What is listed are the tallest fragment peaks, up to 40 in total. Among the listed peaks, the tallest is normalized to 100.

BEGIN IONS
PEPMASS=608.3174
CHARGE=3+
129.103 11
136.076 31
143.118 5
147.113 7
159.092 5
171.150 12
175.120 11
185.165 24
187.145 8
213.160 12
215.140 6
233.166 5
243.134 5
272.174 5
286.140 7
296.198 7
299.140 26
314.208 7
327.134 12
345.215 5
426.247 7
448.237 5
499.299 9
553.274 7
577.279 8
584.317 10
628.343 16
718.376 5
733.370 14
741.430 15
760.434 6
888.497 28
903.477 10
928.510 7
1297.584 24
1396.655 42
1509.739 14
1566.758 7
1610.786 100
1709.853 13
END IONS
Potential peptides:
- IVTIVGAEDGLGVEC(cam)LR + a sodium ion in place of a proton (+21.982 Da) (site open)	90%
Source protein: Biotin carboxylase (SMACR_09567, A0A8S8ZG96)
Fragment assignments: 175.120: y1, 185.165: a2, 187.145: internal TI-CO, 213.160: b2, 215.140: internal TI, 286.140: internal GVE, 296.198: b3-H2O, 314.208: b3, 448.237: y3, 577.279: y4, 733.370: y6, 903.477: y8, 1297.584: y12, 1396.655: y13, 1509.739: y14, 1610.786: y15, 1709.853: y16

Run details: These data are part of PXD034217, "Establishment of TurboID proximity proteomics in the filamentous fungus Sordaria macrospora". Material from Sordaria macrospora was analysed. The sample: material: mycelium; medium: Sordaria Westergaard's medium with 50 nM biotin and 40 mg/L arginine; time: 4 days growth; treatment: biotin boost 10 µM, 30 min; extract: biotin affinity purification (Strep-Tactin). Proteins were proteolysed with trypsin. The mass spectrometer was Q Exactive HF. The software merged each recognised isotope cluster into one peak at charge 1.